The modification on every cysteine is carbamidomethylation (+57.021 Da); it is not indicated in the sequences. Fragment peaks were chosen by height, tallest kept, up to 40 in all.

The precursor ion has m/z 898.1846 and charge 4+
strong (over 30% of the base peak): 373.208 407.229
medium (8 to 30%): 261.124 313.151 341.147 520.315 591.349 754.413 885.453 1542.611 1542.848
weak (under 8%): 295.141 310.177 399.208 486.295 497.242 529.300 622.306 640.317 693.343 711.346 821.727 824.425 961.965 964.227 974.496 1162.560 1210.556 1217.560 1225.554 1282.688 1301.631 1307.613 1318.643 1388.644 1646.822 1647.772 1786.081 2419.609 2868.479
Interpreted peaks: [(310.177, "y2"), (407.229, "y3"), (520.315, "y4"), (591.349, "y5"), (754.413, "y6"), (885.453, "y7"), (1162.560, "y9"), (1388.644, "y11"), (261.124, "internal-PY"), (295.141, "internal-PNT-18"), (313.151, "internal-PNT"), (341.147, "internal-PEN"), (399.208, "internal-PMVA"), (640.317, "internal-PNTPMV")]
Possible sequences:
1. LMPNTPMVAVFDTAFHQTLSPENYMYAIPYK 0.90
Modified residues: none
Calculated mass: 3588.7132 Da
Precursor mass error: -1.1 ppm
Backbone bonds with an ion: 8 of 30
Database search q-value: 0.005
Neutral mass: 3588.709 Da
Order taken from the database: L1-S20, P21-E22, N23-Y24, Y30-K31

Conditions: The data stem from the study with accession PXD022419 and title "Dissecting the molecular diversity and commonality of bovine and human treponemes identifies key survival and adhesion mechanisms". Experimental condition: organism: Treponema phagedenis; material: cell pellet. The protein sample was treated with trypsin for digestion. The instrument was Q Exactive.